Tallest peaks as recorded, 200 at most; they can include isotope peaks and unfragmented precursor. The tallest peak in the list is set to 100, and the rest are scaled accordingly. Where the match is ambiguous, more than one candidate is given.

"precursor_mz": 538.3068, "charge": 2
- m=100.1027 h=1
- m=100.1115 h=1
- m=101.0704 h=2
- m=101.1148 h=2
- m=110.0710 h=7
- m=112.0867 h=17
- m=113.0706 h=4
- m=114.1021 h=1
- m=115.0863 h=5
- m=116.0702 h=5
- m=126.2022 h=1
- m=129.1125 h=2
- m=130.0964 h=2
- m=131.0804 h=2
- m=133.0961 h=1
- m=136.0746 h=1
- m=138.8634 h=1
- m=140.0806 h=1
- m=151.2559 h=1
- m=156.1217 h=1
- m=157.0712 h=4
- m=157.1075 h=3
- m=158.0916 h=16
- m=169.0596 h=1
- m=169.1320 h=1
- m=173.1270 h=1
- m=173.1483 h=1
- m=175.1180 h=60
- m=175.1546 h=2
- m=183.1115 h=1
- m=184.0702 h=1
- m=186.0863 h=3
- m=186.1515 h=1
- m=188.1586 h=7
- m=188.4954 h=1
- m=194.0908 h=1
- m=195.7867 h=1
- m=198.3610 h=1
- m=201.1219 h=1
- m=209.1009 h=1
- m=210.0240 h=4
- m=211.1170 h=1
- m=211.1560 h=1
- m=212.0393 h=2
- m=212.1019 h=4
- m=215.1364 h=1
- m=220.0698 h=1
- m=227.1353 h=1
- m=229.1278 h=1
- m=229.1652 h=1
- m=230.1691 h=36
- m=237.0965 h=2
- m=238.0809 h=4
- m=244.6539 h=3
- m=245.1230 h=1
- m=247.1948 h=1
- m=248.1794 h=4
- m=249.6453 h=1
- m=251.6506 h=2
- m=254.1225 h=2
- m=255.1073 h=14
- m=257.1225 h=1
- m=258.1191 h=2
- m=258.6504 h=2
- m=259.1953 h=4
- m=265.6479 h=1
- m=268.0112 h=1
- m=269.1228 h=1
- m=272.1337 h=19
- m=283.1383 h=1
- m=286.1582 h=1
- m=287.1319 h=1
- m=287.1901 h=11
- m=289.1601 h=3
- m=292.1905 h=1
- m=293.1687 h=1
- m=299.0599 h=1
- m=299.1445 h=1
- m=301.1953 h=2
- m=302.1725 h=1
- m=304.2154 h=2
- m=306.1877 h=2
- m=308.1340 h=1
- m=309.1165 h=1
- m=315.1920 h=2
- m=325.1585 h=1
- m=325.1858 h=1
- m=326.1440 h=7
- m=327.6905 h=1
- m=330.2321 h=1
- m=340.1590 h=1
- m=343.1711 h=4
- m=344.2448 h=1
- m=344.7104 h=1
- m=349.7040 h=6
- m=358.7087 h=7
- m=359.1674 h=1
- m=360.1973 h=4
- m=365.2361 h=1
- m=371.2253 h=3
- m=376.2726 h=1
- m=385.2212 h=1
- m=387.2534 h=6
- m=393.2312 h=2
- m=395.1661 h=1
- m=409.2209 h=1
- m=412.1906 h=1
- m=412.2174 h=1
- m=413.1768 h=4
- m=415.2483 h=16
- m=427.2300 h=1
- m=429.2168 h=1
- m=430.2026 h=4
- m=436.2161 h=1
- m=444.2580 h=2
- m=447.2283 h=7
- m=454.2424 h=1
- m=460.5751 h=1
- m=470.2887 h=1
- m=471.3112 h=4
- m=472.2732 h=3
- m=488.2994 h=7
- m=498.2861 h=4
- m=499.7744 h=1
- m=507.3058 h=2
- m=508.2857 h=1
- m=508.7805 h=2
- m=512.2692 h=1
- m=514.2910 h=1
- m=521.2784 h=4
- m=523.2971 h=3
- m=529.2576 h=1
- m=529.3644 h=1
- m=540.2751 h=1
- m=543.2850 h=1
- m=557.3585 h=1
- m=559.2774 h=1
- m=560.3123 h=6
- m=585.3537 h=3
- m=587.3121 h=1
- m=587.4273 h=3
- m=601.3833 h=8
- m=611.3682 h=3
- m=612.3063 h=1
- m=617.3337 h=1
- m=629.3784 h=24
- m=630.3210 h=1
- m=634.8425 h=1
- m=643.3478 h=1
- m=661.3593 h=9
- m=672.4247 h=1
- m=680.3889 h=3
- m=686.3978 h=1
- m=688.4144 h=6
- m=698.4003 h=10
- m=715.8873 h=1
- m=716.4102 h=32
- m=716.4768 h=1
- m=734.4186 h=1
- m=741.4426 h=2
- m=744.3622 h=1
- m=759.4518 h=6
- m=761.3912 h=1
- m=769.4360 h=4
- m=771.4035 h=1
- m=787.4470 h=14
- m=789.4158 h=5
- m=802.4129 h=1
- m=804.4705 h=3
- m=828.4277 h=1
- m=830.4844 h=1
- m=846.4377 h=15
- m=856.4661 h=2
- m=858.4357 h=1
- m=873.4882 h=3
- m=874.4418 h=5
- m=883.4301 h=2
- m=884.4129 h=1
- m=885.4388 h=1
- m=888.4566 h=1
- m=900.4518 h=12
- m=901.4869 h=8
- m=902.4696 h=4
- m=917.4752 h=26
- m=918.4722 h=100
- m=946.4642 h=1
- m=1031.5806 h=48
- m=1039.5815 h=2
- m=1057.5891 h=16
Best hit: [TMT6plex]-GQTLSANR
Confidence: 99%
Close rivals: none found
Modified residues: a TMT 6/10/11-plex tag on the N-terminus; Molecular formula: C41[13C]4H79N14[15N]O15; Calculated monoisotopic mass: 1074.5985 Da; Precursor error: +0.5 ppm; Matched intensity: 43%; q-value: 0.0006; Protein: Pre-rRNA-processing protein TSR1 homolog (NEMVEDRAFT_v1g170367, A7SGF5); Organism: Nematostella vectensis; Precursor neutral mass: 1074.599 Da; Order taken from the database: none
Fragment matches:
* 175.1180 = y1
* 289.1601 = y2
* 360.1973 = y3
* 447.2283 = y4
* 560.3123 = y5
* 661.3593 = y6
* 789.4158 = y7
* 287.1901 = b1
* 415.2483 = b2
* 629.3784 = b4
* 716.4102 = b5
* 787.4470 = b6
* 901.4869 = b7
* 157.1075 = y1-H2O
* 158.0916 = y1-NH3
* 272.1337 = y2-NH3
* 343.1711 = y3-NH3
* 429.2168 = y4-H2O
* 430.2026 = y4-NH3
* 543.2850 = y5-NH3
* 643.3478 = y6-H2O
* 771.4035 = y7-H2O
* 498.2861 = b3-H2O
* 611.3682 = b4-H2O
* 698.4003 = b5-H2O
* 769.4360 = b6-H2O
* 259.1953 = a1
* 387.2534 = a2
* 488.2994 = a3
* 601.3833 = a4
* 688.4144 = a5
* 759.4518 = a6
* 101.0704 = Imm-Q
* 112.0867 = Imm-R-NH3
* 129.1125 = Imm-R
* 230.1691 = whole tag

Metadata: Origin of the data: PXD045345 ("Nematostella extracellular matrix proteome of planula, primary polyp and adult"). The analysed material came from Nematostella vectensis. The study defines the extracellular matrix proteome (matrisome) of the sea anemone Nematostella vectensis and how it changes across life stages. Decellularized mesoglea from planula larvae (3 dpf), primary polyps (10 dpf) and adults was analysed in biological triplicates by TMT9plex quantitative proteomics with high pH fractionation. Experimental condition: material: decellularized mesoglea (extracellular matrix). For digestion, trypsin was used. Data acquired on Q Exactive.